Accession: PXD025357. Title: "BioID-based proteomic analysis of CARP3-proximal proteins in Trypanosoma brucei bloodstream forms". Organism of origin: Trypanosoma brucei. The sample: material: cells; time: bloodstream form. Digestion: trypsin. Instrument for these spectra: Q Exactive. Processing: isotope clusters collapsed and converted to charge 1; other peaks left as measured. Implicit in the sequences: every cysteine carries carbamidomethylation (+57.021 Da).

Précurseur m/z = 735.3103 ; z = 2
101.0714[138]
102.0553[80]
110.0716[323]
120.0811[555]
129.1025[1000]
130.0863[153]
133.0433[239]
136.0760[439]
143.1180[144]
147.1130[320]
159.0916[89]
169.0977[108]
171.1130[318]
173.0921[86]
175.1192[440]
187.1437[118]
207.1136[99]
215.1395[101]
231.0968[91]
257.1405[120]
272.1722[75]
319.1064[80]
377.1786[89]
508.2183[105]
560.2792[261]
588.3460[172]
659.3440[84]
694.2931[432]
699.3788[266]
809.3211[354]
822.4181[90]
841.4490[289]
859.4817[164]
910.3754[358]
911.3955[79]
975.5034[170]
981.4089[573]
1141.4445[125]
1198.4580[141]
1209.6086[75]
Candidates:
1. VATGCATDWMSDR (confidence 0.99)
Calculated monoisotopic mass: 1468.6075 Da
Backbone bonds with an ion: 10 of 12
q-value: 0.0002
Protein match: Uncharacterized protein (Tb11.18.0003, Q386T2)
Species: Trypanosoma brucei
Order not shown by the fragments: V1-A2, S11-D12
Peak annotations: y(8) 981.4089, y(1) 175.1192, y(5) 694.2931, y(7) 910.3754, y(6) 809.3211, b(2) 171.1130, imm C(cam) 133.0433, a(2) 143.1180, y(10) 1198.4580, y(9) 1141.4445, y(4) 508.2183, imm W 159.0916, y(3) 377.1786, internal TGC 319.1064